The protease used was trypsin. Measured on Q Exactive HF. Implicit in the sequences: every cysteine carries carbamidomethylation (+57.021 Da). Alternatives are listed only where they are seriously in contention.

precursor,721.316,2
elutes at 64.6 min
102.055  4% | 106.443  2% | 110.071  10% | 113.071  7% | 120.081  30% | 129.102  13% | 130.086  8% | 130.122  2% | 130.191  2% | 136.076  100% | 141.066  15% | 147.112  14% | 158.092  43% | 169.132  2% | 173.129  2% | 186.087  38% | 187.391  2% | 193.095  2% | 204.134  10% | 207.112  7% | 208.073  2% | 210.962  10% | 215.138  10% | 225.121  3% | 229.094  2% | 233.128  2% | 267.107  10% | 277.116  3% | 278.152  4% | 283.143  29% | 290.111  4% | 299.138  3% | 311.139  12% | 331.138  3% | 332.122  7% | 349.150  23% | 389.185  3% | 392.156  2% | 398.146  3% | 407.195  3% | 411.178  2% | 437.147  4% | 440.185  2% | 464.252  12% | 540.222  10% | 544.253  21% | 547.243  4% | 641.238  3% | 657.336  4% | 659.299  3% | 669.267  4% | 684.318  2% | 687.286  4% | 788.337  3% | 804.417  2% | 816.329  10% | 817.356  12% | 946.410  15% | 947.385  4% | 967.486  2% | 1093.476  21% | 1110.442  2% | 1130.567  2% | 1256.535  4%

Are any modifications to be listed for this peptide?
No, there is none to report.

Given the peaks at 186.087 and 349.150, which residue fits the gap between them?
With a residue mass of 163.063, tyrosine (Y) matches the gap of 163.063.

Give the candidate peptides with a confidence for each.
NAYFECIHEMK (0.99)

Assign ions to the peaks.
- imm(E), 102.055
- imm(H), 110.071
- imm(F), 120.081
- y1-H2O, 129.102
- y1-NH3, 130.086
- imm(Y), 136.076
- y1, 147.112
- a2, 158.092
- b2, 186.087
- int HE, 267.107
- int FE, 277.116
- y2, 278.152
- int YF-CO, 283.143
- int YF, 311.139
- b3-H2O, 331.138
- b3-NH3, 332.122
- b3, 349.150
- y3-H2O, 389.185
- int HEM, 398.146
- y3, 407.195
- int CIH, 411.178
- int FEC, 437.147
- int ECIH, 540.222
- y4, 544.253
- y8++, 547.243
- y5, 657.336
- y7, 946.410
- y8, 1093.476
- y9, 1256.535

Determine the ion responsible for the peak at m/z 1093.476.
The peak at m/z 1093.476 is the ion y8, which here means the last 8 residues (FECIHEMK), charge 1+.

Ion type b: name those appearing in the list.
b2 and b3.

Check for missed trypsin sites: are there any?
Missed cleavages: none.

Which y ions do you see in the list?
y1, y2, y3, y4, y5, y7, y8 and y9.